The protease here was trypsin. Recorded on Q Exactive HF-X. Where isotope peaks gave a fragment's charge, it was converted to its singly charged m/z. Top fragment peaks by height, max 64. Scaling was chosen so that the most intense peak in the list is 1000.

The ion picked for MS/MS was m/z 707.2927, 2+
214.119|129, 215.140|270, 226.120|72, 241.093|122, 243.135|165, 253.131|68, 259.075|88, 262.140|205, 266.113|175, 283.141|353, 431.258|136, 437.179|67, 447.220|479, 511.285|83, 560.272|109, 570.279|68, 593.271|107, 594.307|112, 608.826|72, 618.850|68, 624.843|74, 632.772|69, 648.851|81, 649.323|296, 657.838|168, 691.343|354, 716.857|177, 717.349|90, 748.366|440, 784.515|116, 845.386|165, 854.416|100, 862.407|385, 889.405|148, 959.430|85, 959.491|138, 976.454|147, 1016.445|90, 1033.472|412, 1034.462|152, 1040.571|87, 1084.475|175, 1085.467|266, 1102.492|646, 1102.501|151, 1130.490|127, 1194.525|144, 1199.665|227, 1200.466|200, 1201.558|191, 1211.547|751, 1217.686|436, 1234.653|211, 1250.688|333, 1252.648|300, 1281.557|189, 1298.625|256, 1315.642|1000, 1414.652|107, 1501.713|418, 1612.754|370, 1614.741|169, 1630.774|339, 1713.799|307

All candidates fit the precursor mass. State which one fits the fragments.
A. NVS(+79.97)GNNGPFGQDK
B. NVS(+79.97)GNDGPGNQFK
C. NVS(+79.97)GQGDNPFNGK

Choice A, NVS(+79.97)GNNGPFGQDK.

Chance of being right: 99%
Assigned peaks:
262.140 y2 +DK
447.220 y4 +GQ
691.343 y6 +PF
748.366 y7 +G
862.407 y8 +N
976.454 y9 +N
1033.472 y10 +G
1200.466 y11 +S(+79.97)
214.119 b2 +NV
845.386 y8-NH3
959.430 y9-NH3
1016.445 y10-NH3
1102.492 y11-H3PO4
1201.558 y12-H3PO4
283.141 b3-H3PO4
1034.462 y10 isotope